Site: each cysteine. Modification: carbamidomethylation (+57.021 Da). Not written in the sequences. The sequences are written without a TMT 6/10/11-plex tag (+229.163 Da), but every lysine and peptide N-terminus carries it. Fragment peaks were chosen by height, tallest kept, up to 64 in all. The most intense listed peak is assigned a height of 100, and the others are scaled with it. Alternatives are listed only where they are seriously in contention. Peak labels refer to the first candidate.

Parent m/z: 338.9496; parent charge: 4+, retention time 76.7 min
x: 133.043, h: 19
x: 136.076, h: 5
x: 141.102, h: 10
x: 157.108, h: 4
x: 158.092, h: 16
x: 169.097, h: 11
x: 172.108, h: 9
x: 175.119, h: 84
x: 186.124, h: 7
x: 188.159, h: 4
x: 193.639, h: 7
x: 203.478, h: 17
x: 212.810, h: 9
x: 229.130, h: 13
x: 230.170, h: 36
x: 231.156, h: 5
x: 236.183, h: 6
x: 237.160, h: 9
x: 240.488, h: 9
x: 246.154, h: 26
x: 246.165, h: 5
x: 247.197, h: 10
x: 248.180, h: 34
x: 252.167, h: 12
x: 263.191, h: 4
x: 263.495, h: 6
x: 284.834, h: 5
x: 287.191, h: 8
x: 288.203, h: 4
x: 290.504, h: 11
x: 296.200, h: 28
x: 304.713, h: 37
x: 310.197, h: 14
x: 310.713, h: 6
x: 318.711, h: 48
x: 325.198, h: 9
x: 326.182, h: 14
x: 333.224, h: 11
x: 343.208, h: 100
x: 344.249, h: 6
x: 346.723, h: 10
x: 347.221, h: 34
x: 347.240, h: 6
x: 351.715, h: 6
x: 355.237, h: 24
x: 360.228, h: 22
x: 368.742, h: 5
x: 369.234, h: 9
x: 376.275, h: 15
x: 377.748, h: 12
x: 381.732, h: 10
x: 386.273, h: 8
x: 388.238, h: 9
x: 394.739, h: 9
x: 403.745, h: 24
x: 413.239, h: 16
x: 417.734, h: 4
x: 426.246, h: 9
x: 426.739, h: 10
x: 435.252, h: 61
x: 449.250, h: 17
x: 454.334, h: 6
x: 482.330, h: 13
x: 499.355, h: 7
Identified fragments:
- 343.208: y3
- 175.119: y1
- 318.711: b3(2+)
- 230.170: tag ion
- 246.154: y2
- 360.228: b4-H2O(2+)
- 133.043: imm. C(cam)
- 449.250: b5(2+)
- 158.092: y1-NH3
- 326.182: y3-NH3
- 310.197: b3-NH3(2+)
- 482.330: b2-NH3
- 229.130: y2-NH3
- 169.097: internal-PA
- 141.102: internal-PA-CO
- 212.810: b3(3+)
- 369.234: b4(2+)
- 325.198: y3-H2O
- 172.108: y3(2+)
- 386.273: b1
- 499.355: b2
- 193.639: b1(2+)
- 157.108: y1-H2O
Sequence: RLHTCLPAR, very strong, 99%
Modifications: only the fixed ones; Formula: C55[13C]4H102N19[15N]O14S; Calculated monoisotopic mass: 1351.7710 Da; Error: -1.2 ppm; Protein match: Membrane-bound transcription factor site-2 protease (MBTPS2, O43462); Observed mass: 1351.769 Da; Order not fixed by the main ion series: none

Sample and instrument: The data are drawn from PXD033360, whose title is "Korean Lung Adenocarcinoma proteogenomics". The sample analysed here came from Homo sapiens. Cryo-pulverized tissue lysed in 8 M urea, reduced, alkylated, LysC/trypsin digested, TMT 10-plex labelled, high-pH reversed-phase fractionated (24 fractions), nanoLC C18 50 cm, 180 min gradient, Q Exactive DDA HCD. Digested with trypsin. Fragmentation by HCD; spectra measured on Q Exactive.